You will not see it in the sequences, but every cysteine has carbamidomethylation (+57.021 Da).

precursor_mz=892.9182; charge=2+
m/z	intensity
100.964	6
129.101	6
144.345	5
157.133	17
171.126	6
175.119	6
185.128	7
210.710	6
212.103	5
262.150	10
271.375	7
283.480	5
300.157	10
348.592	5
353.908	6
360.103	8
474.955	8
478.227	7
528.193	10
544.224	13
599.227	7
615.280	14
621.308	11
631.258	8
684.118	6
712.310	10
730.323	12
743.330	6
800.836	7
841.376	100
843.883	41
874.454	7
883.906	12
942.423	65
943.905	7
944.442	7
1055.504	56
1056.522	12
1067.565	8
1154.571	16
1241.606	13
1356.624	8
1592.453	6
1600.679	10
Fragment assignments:
- 175.119: y1
- 262.150: y2
- 478.227: y4
- 615.280: y5
- 841.376: y7
- 942.423: y8
- 1055.504: y9
- 1154.571: y10
- 1241.606: y11
- 621.308: y11++
- 1356.624: y12
- 743.330: y13++
- 1600.679: y14
- 185.128: b2
- 300.157: b3
- 544.224: b5
- 631.258: b6
- 730.323: b7
- 944.442: b9
- 712.310: b7-H2O
- 157.133: a2
- 883.906: parent-H2O++
- 360.103: internal-DED
Best candidate: AIDEDSVLTPEHSESR
P(correct): 99%
Monoisotopic mass: 1783.8224 Da
Matched intensity: 71%
Protein match: RNA helicase (AXG93_4085s1010, A0A176WHG4)
Protein positions: 355-370
Species: Marchantia polymorpha
Observed mass: 1783.822 Da
Residues the ladder does not order: A1-I2, P10-E11, S13-E14

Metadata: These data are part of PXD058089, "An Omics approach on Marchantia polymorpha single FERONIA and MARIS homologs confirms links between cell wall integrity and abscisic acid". In terms of species, the sample is from Marchantia polymorpha. Conditions of this sample: run type: fraction series; material: thallus with rhizoids; pooled conditions: Tak-1, Tak-2, Mpfer-1, Mpmri-1; extract: strong cation exchange fractionation; fraction: SCX fraction 5. Proteins were proteolysed with trypsin. How were the spectra acquired? On Q Exactive Plus, using HCD.